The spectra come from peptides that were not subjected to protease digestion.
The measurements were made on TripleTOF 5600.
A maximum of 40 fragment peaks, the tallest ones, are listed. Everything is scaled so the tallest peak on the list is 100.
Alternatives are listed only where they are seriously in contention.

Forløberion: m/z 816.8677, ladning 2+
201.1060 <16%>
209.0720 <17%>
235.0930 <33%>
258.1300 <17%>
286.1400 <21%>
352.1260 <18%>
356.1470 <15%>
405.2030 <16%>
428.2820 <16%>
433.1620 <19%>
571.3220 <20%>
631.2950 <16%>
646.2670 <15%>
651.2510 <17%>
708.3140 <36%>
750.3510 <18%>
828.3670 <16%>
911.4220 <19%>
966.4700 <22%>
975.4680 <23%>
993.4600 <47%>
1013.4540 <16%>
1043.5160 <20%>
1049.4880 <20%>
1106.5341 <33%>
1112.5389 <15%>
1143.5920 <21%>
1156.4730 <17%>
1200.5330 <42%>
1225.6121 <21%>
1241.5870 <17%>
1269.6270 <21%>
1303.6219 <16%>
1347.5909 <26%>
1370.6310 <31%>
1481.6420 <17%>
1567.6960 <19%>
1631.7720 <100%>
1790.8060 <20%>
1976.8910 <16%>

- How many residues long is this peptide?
  14 residues in total.

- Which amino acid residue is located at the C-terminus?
  That is aspartate (D).

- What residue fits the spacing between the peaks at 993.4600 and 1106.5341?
  A gap of 113.0741 fits leucine or isoleucine (L/I), residue mass 113.0841.

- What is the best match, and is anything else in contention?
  {"IGDFGMTRDIYETD": "99%"}

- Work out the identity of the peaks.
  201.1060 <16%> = ?
209.0720 <17%> = ?
235.0930 <33%> = y2
258.1300 <17%> = ?
286.1400 <21%> = b3
352.1260 <18%> = ?
356.1470 <15%> = ?
405.2030 <16%> = ?
428.2820 <16%> = ?
433.1620 <19%> = ?
571.3220 <20%> = ?
631.2950 <16%> = ?
646.2670 <15%> = ?
651.2510 <17%> = ?
708.3140 <36%> = ?
750.3510 <18%> = b13 2+
828.3670 <16%> = ?
911.4220 <19%> = y7
966.4700 <22%> = ?
975.4680 <23%> = b9-H2O
993.4600 <47%> = b9
1013.4540 <16%> = ?
1043.5160 <20%> = ?
1049.4880 <20%> = ?
1106.5341 <33%> = b10
1112.5389 <15%> = ?
1143.5920 <21%> = ?
1156.4730 <17%> = ?
1200.5330 <42%> = y10
1225.6121 <21%> = ?
1241.5870 <17%> = ?
1269.6270 <21%> = b11
1303.6219 <16%> = ?
1347.5909 <26%> = y11
1370.6310 <31%> = ?
1481.6420 <17%> = b13-H2O
1567.6960 <19%> = ?
1631.7720 <100%> = ?
1790.8060 <20%> = ?
1976.8910 <16%> = ?

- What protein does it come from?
  Insulin receptor (INSR, P06213), residues 1175 to 1188; it is shared, with other genes numbering 1.